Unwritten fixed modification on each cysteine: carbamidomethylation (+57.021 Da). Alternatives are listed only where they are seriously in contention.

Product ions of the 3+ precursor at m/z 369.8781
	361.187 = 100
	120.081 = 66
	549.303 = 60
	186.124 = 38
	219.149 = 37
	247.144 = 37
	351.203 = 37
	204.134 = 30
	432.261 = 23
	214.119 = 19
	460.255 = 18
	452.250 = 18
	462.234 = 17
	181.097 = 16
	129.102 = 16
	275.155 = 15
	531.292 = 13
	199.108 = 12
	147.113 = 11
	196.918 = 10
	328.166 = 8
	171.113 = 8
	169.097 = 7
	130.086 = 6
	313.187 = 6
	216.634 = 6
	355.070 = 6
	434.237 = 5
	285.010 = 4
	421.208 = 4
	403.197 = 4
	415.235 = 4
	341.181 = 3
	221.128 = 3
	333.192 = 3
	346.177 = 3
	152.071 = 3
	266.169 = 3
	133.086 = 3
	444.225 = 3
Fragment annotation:
  147.113 y(1) +K
  204.134 y(2) +G
  351.203 y(3) +F
  452.250 y(4) +T
  549.303 y(5) +P
  275.155 y(5)²⁺
  247.144 b(2) +FV
  361.187 b(3) +N
  460.255 b(4) +V
  129.102 y(1)-H2O
  130.086 y(1)-NH3
  186.124 y(2)-H2O
  434.237 y(4)-H2O
  531.292 y(5)-H2O
  219.149 a(2)
  333.192 a(3)
  432.261 a(4)
  171.113 int. PT-CO
  181.097 int. PT-H2O
  199.108 int. PT
  214.119 int. VN
  313.187 int. VNV
  328.166 int. PTF-H2O
  346.177 int. PTF
  403.197 int. PTFG
  120.081 imm. F
Peptide: FVNVVPTFGK (very strong, 99%)
Modified residues: none; Precursor error: +0.0 ppm; Explained intensity: 89%; Taxon: Homo sapiens; Residues whose order the peaks leave open: F1-V2

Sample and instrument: The analysed material came from Homo sapiens. Conditions of this sample: strain: HEK293T; medium: DMEM with 10% fetal calf serum and 2 mM glutamine; method: Q Exactive, HCD, label-free. The proteins underwent trypsin digestion. Peptides were fragmented with HCD.